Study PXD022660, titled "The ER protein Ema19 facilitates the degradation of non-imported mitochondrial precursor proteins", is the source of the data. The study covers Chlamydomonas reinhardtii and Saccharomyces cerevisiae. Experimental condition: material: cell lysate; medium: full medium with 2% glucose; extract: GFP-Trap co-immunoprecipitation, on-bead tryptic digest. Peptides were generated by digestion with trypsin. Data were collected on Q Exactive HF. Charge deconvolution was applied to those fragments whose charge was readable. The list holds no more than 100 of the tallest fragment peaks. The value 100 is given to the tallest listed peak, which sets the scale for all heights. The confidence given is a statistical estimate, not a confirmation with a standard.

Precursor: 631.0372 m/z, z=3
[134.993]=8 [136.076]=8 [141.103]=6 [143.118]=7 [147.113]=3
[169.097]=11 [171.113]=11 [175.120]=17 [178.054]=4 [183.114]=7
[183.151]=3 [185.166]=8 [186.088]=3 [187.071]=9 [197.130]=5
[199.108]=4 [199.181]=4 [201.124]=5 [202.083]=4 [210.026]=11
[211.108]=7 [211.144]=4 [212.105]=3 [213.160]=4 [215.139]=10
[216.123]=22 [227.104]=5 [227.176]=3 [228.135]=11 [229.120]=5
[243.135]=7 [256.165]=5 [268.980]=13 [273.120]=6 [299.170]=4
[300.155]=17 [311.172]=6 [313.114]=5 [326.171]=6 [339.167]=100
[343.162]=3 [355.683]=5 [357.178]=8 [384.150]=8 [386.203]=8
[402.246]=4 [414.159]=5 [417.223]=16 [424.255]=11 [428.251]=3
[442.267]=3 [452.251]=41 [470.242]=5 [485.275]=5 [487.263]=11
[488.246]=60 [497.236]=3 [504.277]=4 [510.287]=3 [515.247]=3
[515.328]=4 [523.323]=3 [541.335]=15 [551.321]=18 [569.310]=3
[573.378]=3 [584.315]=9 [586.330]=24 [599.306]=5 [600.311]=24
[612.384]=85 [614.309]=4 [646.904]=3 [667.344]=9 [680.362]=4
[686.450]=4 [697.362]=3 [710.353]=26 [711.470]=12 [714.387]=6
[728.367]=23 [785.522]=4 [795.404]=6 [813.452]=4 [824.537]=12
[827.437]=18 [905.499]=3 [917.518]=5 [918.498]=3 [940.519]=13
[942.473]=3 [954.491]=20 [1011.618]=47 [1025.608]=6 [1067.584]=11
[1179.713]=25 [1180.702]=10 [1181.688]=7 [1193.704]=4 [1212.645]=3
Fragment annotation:
612.38	y5
954.49	b9
175.12	y1
541.34	b5
824.54	y7
1067.58	b10
515.33	y4
402.25	y3
428.25	b4
523.32	b5-H2O
Assignment: KLEGLPNSDLIVPLVQR 98%
Calculated monoisotopic mass: 1890.0938 Da | Precursor error: -2.2 ppm | Matched intensity: 16% | Protein match: Ribonuclease H (RNH1, Q04740) | Location: 283-299 | Precursor neutral mass: 1890.090 Da